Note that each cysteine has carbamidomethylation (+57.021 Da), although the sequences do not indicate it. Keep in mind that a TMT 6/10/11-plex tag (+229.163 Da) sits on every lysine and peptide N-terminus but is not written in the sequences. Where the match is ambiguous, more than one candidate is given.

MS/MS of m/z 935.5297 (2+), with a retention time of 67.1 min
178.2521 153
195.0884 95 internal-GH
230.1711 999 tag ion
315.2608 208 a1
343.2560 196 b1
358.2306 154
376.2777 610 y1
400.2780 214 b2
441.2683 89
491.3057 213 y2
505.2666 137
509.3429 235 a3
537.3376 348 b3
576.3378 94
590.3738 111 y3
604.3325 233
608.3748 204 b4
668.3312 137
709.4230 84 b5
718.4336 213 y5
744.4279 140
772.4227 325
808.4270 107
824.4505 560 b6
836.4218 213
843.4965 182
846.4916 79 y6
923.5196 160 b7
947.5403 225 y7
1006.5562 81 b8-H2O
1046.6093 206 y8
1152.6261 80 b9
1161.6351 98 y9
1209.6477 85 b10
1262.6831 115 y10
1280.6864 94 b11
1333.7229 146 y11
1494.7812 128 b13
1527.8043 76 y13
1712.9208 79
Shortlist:
1. IGHATDVTQGAVDK, 0.99
PTMs: only the fixed ones; Formula: C75[13C]8H138N20[15N]2O26; Theoretical neutral mass: 1869.0362 Da; Intensity explained: 74%; Backbone bonds with an ion: 13 of 13; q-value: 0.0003; Source protein: Methyl-accepting chemotaxis sensory transducer (Dhaf_1610, B8FPD3); Location: 367-380

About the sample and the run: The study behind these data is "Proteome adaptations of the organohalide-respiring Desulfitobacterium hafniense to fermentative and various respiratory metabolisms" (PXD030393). Organism(s): Desulfitobacterium hafniense DCB-2. Sample details: strain: DCB-2; material: cells; extract: OFF-Gel peptide fraction; fraction: 05. Peptides were generated by digestion with trypsin. Setup: Orbitrap Fusion Lumos, HCD.